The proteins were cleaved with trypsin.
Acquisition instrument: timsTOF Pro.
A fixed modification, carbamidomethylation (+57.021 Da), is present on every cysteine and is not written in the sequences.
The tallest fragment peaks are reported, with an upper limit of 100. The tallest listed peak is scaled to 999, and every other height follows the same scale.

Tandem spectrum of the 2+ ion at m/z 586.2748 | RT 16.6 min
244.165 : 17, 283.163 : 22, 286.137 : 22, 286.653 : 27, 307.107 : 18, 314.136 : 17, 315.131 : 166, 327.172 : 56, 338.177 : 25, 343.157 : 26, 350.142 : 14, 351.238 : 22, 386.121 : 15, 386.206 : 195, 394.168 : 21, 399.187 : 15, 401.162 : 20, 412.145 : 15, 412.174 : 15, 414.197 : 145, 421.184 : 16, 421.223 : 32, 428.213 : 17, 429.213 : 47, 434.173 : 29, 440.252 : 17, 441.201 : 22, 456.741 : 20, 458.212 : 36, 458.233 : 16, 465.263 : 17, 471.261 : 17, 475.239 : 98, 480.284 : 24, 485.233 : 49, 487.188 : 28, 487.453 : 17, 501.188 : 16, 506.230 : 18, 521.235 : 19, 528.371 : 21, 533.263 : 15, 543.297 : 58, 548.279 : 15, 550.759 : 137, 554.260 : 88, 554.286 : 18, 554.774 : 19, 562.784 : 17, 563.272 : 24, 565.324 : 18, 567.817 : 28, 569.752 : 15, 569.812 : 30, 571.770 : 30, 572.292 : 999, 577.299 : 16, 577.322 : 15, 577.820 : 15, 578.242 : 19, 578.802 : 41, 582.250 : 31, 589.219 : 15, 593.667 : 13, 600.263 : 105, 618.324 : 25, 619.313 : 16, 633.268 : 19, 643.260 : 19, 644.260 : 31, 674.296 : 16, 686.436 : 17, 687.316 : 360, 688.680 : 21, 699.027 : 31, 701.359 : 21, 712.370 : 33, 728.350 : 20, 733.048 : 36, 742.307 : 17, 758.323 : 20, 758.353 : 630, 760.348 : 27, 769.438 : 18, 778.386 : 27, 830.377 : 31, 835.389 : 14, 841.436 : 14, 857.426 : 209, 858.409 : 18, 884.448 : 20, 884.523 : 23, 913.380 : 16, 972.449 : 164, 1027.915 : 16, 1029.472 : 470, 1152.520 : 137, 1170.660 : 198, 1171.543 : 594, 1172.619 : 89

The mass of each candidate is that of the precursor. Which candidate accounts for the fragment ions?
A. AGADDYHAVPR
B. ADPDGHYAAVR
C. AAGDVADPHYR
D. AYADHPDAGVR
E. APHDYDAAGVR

C

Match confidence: very high, 99%
Assigned peaks: int. DVA at 286.137, b4 at 315.131, y2 at 338.177, int. DPH at 350.142, b5 at 414.197, int. ADPH at 421.184, y7^2 at 429.213, y3-NH3 at 458.212, y3 at 475.239, b6 at 485.233, y9-H2O^2 at 506.230, y10^2 at 550.759, y4-H2O at 554.286, y4 at 572.292, b7-H2O at 582.250, b7 at 600.263, y5 at 687.316, y6 at 758.353, y7 at 857.426, y8 at 972.449, y9 at 1029.472, precursor at 1171.543